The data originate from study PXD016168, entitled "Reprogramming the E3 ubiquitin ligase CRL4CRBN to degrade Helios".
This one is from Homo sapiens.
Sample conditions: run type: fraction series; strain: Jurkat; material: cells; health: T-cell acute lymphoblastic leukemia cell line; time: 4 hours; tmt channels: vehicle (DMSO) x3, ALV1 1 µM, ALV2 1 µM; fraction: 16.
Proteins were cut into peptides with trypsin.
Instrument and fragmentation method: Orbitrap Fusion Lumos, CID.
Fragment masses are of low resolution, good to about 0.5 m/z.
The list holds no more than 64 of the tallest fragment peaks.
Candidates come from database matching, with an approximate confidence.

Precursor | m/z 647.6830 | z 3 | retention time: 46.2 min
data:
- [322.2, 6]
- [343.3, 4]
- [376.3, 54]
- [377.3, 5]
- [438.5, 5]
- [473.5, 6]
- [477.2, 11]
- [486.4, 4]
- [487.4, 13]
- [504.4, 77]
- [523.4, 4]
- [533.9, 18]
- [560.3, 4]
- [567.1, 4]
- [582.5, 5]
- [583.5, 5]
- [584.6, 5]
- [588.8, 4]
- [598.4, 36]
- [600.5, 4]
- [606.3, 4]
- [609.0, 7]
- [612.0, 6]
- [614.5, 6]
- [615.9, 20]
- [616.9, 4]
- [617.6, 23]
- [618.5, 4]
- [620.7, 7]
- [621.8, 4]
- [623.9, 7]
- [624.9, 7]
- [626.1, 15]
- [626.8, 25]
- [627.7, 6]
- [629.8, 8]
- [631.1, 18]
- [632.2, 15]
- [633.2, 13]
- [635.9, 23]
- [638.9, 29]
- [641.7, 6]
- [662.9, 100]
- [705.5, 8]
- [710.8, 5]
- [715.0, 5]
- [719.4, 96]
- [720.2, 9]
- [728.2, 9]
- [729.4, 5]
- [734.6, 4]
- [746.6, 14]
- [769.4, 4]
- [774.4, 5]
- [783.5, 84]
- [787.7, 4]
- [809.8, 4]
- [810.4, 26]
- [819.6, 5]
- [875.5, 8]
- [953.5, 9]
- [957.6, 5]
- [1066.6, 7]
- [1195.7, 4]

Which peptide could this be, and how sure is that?
  [TMT6plex]-HPASDSEIEELQK[TMT6plex]	99%

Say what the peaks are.
mz,ion
376.3,y1
377.3,y1 M+1
477.2,b7^2
487.4,y2-NH3
504.4,y2
533.9,b8^2
598.4,b9^2
600.5,y3-NH3
617.6,y3
618.5,y3 M+1
662.9,b10^2
719.4,b11^2 or b5-H2O
746.6,y4
783.5,b12^2
875.5,y5
953.5,b7
1066.6,b8
1195.7,b9

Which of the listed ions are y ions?
y1, y2, y3, y4 and y5.

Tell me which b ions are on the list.
b7, b8, b9, b10 and b12.